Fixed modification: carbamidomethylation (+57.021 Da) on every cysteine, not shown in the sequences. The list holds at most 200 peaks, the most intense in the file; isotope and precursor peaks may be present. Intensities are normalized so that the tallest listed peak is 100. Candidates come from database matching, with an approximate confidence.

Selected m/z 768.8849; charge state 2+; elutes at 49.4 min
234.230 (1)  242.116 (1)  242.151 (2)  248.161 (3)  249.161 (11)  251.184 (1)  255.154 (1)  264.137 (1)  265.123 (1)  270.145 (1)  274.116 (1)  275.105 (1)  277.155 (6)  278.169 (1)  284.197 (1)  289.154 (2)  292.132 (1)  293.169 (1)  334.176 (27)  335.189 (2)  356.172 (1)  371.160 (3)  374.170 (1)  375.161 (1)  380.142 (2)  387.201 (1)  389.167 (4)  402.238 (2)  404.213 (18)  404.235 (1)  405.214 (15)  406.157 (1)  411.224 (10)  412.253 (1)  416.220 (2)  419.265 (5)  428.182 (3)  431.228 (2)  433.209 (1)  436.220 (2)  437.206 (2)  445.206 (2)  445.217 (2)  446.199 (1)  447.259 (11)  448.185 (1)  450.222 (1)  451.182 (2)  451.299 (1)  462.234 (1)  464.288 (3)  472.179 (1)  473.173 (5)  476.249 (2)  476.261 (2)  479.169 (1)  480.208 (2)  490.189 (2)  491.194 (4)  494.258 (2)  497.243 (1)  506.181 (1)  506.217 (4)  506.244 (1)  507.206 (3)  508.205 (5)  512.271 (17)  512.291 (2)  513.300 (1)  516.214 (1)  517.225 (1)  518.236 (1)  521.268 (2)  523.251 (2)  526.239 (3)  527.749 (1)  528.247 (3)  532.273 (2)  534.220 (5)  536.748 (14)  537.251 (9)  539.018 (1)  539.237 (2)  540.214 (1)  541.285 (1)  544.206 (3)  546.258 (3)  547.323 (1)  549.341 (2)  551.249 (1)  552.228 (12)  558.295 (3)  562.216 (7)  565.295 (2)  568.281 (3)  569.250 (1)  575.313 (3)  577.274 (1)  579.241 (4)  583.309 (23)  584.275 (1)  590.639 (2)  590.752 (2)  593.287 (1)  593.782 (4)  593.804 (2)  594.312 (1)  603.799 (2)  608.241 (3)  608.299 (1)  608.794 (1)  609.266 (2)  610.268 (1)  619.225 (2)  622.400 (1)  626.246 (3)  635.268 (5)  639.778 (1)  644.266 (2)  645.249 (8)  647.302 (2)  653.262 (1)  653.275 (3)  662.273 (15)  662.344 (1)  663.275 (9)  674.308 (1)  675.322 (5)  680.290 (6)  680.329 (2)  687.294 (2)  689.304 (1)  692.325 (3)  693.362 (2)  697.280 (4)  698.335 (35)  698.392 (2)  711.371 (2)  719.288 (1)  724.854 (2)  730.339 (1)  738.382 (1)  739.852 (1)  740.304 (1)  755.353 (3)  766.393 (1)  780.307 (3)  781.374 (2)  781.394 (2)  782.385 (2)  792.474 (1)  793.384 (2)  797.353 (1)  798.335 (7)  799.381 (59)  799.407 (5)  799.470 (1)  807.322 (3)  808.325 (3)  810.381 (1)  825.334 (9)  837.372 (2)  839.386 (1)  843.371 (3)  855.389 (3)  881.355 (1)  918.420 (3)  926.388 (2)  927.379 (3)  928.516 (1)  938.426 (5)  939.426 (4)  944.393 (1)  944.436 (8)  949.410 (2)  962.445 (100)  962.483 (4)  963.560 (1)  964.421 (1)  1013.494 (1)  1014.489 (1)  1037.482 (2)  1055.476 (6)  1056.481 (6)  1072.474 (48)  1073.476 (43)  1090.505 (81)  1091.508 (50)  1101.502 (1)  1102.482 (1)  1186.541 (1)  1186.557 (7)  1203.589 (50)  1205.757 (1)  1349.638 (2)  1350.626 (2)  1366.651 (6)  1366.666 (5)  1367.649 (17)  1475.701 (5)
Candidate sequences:
#1 AVYLQYTDATYTK - 0.99
PTMs: none
Formula: C71H105N15O23
Calculated monoisotopic mass: 1535.7508 Da
Error: +2.9 ppm
Bond coverage: 10 of 12
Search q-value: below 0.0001
Peak identities: y8+ at 962.445; y9+ at 1090.505; y7+ at 799.381; y9+ M+1 at 1091.508; y10+ at 1203.589; y6+ at 698.335; b3+ at 334.176; y5+ at 583.309; y4+ at 512.271; internal-YLQ at 405.214; y9-H2O++ at 536.748; internal-YL-CO at 249.161; b4+ at 447.259; y3+ at 411.224; y9-H2O++ M+1 at 537.251; y8-H2O+ at 944.436; y10-NH3+ at 1186.557; y11+ at 1366.651; internal-YL at 277.155; internal-QYTD at 508.205; y11-NH3++ at 675.322; a4+ at 419.265; internal-TDAT at 389.167; y10-NH3++ at 593.782; y2+ at 248.161; b5-NH3+ at 558.295; b5+ at 575.313; internal-YTD at 380.142; y6-H2O+ at 680.329; y5-H2O+ at 565.295; y7-H2O+ at 781.374; internal-LQ at 242.151; internal-YTDA at 451.182; y4-H2O+ at 494.258; y12-NH3++ at 724.854; internal-ATYT at 437.206; a5+ at 547.323; b6+ at 738.382; y10-H2O++ at 593.287

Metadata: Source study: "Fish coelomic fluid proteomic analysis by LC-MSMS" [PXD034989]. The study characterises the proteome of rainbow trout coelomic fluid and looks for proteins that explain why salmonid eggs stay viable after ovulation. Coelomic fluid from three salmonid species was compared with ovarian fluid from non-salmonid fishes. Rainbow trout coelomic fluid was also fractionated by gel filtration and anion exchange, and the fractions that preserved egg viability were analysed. enzyme=trypsin. Mass spectrometer: timsTOF Pro.